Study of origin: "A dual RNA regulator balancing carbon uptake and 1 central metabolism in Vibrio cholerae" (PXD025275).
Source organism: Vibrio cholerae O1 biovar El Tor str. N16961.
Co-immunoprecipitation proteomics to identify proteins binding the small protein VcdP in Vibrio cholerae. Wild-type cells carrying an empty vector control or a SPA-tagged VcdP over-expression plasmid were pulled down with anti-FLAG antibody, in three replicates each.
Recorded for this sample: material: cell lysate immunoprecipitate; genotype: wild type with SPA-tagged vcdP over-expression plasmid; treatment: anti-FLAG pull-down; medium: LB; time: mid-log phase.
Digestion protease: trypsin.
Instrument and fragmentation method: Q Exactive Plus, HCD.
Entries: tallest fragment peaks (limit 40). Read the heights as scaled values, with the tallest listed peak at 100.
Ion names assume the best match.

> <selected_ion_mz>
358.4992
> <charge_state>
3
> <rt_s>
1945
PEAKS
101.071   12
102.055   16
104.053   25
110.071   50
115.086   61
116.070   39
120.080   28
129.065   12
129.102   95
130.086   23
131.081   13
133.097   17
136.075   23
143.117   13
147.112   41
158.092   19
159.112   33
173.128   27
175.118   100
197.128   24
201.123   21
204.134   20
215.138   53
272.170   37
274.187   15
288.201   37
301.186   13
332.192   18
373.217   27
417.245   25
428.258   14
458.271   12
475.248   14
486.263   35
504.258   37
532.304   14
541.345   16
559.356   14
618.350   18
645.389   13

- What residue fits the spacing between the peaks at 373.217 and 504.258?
  Spacing 131.041 -> methionine (M), residue mass 131.040.

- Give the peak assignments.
  y1+ +R: 175.12
y2+ +P: 272.17
y3+ +T: 373.22
y4+ +M: 504.26
y1-NH3+: 158.09
immonium M: 104.05
immonium H: 110.07

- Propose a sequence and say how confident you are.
  M[+15.9949]DIGHMTPR (strong)

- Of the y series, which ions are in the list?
  y1, y2, y3 and y4.

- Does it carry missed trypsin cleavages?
  No, none.